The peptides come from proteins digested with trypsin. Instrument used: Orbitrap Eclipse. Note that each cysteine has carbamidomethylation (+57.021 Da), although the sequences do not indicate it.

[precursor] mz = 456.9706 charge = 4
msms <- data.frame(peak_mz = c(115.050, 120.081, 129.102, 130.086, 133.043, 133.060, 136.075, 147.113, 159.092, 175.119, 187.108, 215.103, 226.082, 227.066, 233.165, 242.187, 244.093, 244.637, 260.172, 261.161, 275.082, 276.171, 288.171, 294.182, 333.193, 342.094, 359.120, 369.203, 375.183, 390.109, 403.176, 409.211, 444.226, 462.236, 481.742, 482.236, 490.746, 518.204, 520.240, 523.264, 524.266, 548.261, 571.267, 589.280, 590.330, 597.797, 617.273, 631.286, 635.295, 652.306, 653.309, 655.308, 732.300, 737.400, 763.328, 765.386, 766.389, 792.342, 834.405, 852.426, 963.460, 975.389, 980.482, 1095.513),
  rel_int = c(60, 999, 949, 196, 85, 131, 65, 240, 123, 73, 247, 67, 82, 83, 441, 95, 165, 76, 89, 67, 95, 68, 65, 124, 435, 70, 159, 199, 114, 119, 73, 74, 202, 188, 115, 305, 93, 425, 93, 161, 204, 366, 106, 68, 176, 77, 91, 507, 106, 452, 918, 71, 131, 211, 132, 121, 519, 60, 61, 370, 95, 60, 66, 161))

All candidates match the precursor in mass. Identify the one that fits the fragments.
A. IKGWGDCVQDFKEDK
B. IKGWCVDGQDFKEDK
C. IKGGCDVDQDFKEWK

Answer: C (IKGGCDVDQDFKEWK). b and y ions matched in the spectrum: 4 for A, 4 for B and 17 for C.

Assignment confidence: confident
Ion assignments:
- imm(F), 120.08
- y1-H2O, 129.10
- b6, 631.29
- y2, 333.19
- y6, 852.43
- y8(2+), 548.26
- y7-NH3(2+), 482.24
- internal DV-CO, 187.11
- y1, 147.11
- y5, 737.40
- y3-H2O, 444.23
- y5(2+), 369.20
- y1-NH3, 130.09
- y3, 462.24
- y4, 590.33
- internal DQ, 244.09
- y8, 1095.51
- internal DQD, 359.12
- imm(W), 159.09
- internal GGCD, 390.11
- y7-H2O(2+), 481.74
- y14(3+), 571.27
- y7-NH3, 963.46
- b2, 242.19
- internal GGC, 275.08
- y7(2+), 490.75
- internal DFKE, 520.24
- imm(C(cam)), 133.04
- y9(2+), 597.80
- internal KGGC, 403.18
- y10(2+), 655.31
- y9-NH3(2+), 589.28
- internal FK, 276.17
- internal DV, 215.10
- y7, 980.48
- y13(2+), 792.34
- internal GG, 115.05